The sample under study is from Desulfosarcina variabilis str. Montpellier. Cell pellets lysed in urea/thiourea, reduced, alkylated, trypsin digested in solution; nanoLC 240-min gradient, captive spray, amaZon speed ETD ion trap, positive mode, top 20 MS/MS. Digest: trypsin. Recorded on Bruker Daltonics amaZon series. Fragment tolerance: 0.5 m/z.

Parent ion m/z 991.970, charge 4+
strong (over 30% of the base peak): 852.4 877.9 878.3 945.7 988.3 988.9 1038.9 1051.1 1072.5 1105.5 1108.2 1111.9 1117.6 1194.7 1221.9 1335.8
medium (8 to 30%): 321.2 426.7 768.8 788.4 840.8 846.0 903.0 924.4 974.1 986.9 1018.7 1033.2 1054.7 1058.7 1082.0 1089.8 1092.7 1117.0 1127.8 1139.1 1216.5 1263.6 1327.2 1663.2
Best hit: ADISFVGTWKDDIKIDQEAVASYVGGEFAPNGGAHSGR
Confidence: probable, 90%
PTMs: none; Share of listed intensity explained: 44%; Backbone bonds with an ion: 13 of 37; Residues the ladder does not order: A1-V6, T8-K10, I13-K14, I15-D16, Q17-V20, Y23-A29, P30-N31, G33-H35, S36-R38
Fragment assignments: 321.2 y7²⁺, 852.4 y9, 426.7 y9²⁺, 788.4 y16²⁺, 1194.7 y24²⁺, 877.9 y26³⁺, 1092.7 y31³⁺, 1111.9 y32³⁺, 1105.5 b10, 1335.8 b12, 903.0 b16²⁺, 1117.0 b20²⁺, 768.8 b21³⁺, 1038.9 b29³⁺, 1663.2 b31²⁺, 1127.8 b32³⁺, 1216.5 b35³⁺